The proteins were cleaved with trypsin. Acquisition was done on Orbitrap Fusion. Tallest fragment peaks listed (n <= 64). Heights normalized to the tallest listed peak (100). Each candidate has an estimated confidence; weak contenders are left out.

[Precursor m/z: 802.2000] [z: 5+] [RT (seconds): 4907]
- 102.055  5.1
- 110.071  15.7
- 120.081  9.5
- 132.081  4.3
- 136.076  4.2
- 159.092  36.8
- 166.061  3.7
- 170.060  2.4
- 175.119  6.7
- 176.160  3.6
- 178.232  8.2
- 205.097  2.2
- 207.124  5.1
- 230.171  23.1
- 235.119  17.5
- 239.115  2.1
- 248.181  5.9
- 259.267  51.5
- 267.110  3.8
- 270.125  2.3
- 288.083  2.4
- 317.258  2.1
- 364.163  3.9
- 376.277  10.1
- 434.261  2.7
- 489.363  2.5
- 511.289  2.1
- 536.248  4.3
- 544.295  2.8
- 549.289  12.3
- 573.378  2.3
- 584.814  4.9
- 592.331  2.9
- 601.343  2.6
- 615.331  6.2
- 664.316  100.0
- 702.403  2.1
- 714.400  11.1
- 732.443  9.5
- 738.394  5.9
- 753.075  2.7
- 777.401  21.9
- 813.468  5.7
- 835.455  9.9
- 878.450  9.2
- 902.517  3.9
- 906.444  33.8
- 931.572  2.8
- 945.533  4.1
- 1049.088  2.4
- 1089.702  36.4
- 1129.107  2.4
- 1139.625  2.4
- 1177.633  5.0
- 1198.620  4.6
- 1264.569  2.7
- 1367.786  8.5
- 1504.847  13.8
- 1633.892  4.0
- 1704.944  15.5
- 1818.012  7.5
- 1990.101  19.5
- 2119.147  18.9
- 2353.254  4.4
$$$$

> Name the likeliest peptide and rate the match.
{"[+229.1629]-GFDDIEWGDDFGAPHETAIAEHYDK[+229.1629]PVFITR": "high, 99%"}

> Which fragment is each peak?
102.055	E immonium
110.071	H immonium
120.081	F immonium
136.076	Y immonium
159.092	W immonium
175.119	y1
205.097	FG internal
207.124	PH-CO internal
230.171	intact tag
235.119	PH internal
239.115	HE-CO internal
267.110	HE internal
288.083	GDD internal
364.163	PHE internal
434.261	b2
536.248	PHETA internal
549.289	b3
664.316	b4
732.443	y6
777.401	b5
878.450	a6
906.444	b6
1089.702	y7
1264.569	b9
1367.786	y9
1504.847	y10
1633.892	y11
1704.944	y12
1818.012	y13
1990.101	y15
2119.147	y16
2353.254	y18

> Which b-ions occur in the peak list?
b2, b3, b4, b5, b6 and b9.

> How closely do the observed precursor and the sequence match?
By calculation the m/z is 802.1989, which means an error of +1.4 ppm.

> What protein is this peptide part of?
Asparagine--tRNA ligase (asnS, P39772), residues 290 to 320.